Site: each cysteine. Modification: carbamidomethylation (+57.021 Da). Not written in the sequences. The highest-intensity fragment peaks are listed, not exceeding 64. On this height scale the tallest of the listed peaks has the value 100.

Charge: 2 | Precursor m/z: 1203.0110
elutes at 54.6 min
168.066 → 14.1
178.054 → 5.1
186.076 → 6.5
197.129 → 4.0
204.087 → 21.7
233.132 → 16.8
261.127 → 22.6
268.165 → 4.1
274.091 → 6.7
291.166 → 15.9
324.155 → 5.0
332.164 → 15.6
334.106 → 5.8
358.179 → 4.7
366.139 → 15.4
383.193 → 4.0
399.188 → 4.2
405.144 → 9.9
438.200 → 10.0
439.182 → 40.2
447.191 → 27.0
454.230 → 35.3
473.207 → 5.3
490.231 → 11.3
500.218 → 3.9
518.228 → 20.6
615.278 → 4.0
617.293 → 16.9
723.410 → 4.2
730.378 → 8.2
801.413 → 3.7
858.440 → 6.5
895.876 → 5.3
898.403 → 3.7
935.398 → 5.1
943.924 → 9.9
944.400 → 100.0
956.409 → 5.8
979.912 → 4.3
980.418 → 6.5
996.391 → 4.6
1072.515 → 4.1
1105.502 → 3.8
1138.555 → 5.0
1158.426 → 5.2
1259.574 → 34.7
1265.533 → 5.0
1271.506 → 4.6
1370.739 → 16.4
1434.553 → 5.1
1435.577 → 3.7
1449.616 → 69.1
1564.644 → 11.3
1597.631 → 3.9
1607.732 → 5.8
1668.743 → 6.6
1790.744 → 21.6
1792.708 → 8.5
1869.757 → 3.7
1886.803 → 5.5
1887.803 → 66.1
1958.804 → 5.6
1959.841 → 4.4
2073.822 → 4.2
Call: M[Oxidation]LADAPPQ[Deamidated]DPSCCSGALYYGSK
Chance of being right: 95%
Modifications: oxidation on M1 and deamidation on Q8
Calculated mass: 2404.0021 Da
Error: +2.2 ppm
Bonds covered: 15 of 21
Protein match: Inter-alpha-trypsin inhibitor heavy chain H2 (ITIH2, P19823)
Location: 639-660
Measured neutral mass: 2404.007 Da
Order not fixed by the main ion series: M1-L2, P7-Q8, P10-S11, C13-S14, G20-K22
Annotated peaks: 944.400 (y17^2); 1449.616 (y13); 1887.803 (y17); 439.182 (internal PPQ[Deamidated]D); 454.230 (y4); 447.191 (b4); 261.127 (b2); 1790.744 (y16); 518.228 (b5); 617.293 (y5); 233.132 (a2); 291.166 (y3); 332.164 (b3); 1564.644 (y14); 490.231 (a5); 730.378 (y6); 858.440 (y8); 980.418 (y18^2 13C); 956.409 (b9); 1958.804 (y18); 895.876 (y16^2); 935.398 (y17-H2O^2); 324.155 (internal PPQ[Deamidated]); 1265.533 (y11); 979.912 (y18^2); 268.165 (b3-CH4SO); 383.193 (b4-CH4SO); 615.278 (b6); 197.129 (b2-CH4SO); 500.218 (b5-H2O); 1105.502 (y10); 801.413 (y7); 1869.757 (y17-H2O)

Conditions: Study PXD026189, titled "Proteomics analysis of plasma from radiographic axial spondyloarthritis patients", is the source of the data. The biological material was derived from Homo sapiens. Plasma proteomics of biologic-naive axial spondyloarthritis patients before and during treatment with the TNF inhibitor adalimumab, sampled at baseline, day 3-5, week 2 and week 14. Patients were classified as responders or non-responders by ASAS20 at week 14 to find markers of treatment effect and response. Sample details: material: depleted plasma; treatment: adalimumab; clinical group: axial spondyloarthritis, non-responder. The sample was digested using trypsin. Run on Q Exactive HF.